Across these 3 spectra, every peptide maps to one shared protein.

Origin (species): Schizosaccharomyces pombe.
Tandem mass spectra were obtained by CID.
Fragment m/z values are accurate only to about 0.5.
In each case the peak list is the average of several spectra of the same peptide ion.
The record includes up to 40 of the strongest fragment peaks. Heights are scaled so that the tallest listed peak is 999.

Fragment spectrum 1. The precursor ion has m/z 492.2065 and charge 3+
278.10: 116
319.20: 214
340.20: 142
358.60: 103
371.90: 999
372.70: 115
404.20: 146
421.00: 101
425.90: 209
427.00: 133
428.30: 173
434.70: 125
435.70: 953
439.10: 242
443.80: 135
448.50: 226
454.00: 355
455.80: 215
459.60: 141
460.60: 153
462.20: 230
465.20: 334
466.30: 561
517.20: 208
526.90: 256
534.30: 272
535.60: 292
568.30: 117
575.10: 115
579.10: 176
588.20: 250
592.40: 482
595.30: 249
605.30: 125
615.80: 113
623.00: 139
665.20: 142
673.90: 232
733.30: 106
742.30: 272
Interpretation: GAYNQAQM[+15.9949]M[+15.9949]ESGR
Confidence: 0.99
Identified fragments:
| m/z | ion |
|---|---|
| 371.90 | y6^2+ |
| 435.70 | y7^2+ |
| 592.40 | y10^2+ |
| 742.30 | y6 |
| 534.30 | b5 |
| 595.30 | y5 |
| 673.90 | y11^2+ |
| 319.20 | y3 |
| 517.20 | b5-17 |
| 605.30 | b6 |
| 733.30 | b7 |

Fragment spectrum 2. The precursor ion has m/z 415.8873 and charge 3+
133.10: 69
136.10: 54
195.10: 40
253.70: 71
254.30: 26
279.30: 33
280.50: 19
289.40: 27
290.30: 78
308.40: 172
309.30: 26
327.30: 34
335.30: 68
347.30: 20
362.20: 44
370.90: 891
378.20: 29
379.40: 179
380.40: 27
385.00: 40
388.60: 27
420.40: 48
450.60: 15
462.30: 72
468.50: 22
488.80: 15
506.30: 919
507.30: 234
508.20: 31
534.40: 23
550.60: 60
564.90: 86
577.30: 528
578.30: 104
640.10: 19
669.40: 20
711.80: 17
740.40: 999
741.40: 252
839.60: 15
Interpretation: HGLVVYDDLSK
Confidence: 0.99
Identified fragments:
| m/z | ion |
|---|---|
| 740.40 | y6 |
| 506.30 | b5 |
| 370.90 | y6^2+ |
| 577.30 | y5 |
| 741.40 | y6 13C |
| 507.30 | b5 13C |
| 578.30 | y5 13C |
| 462.30 | y4 |
| 253.70 | b5^2+ |
| 335.30 | b6^2+ |
| 136.10 | imm. Y |
| 420.40 | y7^2+ |
| 195.10 | b2 |
| 289.40 | y5^2+ |
| 669.40 | b6 |
| 347.30 | y3 |

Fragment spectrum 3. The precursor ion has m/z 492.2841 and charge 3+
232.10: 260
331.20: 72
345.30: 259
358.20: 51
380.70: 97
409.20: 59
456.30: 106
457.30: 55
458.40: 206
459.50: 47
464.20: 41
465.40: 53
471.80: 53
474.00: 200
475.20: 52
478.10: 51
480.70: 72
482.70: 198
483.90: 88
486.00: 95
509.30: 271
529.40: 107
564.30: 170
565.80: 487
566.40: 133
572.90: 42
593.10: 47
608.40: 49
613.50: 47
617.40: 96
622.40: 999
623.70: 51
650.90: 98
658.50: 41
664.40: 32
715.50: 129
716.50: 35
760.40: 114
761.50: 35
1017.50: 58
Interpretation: HIVDVPVGEALLGR
Confidence: 0.99
Identified fragments:
| m/z | ion |
|---|---|
| 622.40 | b12^2+ |
| 565.80 | b11^2+ |
| 509.30 | b10^2+ |
| 232.10 | y2 |
| 345.30 | y3 |
| 458.40 | y4 |
| 474.00 | b9^2+ |
| 564.30 | b5 |
| 715.50 | y7 |
| 760.40 | b7 |
| 529.40 | y5 |
| 456.30 | y9^2+ |
| 650.90 | b13^2+ |
| 380.70 | b7^2+ |
| 331.20 | b6^2+ |
| 409.20 | b8^2+ |
| 1017.50 | b10 |
| 358.20 | y7^2+ |
| 459.50 | y4 13C |
| 658.50 | y6 |
| 716.50 | y7 13C |
| 761.50 | b7 13C |

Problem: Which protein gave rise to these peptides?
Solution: ATP synthase subunit alpha, mitochondrial (atp1, P24487).

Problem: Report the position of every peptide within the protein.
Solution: GAYNQAQMMESGR (46-58), HIVDVPVGEALLGR (121-134), HGLVVYDDLSK (291-301).

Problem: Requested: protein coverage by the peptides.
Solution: Covered: 38 of 536 residues = 7%.